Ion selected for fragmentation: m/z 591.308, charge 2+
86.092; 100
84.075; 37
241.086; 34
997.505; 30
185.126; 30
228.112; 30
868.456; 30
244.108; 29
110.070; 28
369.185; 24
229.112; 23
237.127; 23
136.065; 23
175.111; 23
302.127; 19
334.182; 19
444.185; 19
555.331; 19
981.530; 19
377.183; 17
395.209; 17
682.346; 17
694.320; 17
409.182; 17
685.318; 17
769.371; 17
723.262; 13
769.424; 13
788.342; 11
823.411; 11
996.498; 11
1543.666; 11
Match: IAEVSSFSVDK
Match confidence: 0.90
Modifications: none
Chemical formula: C52H84N12O19
Theoretical neutral mass: 1180.5976 Da
Share of listed intensity explained: 13%
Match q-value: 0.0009
Source protein: NADH dehydrogenase-like protein YjlD (yjlD, P80861)
Protein positions: 77-87
Protein's organism: Bacillus subtilis
Matched peaks: 185.126 b2, 868.456 y8, 682.346 y6, 769.371 y7

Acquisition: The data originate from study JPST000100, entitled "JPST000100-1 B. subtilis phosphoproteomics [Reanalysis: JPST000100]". The biological material was derived from Bacillus subtilis. Conditions of this sample: extract: phosphopeptide enrichment. Enzyme used for proteolysis: trypsin. Run on TripleTOF 5600.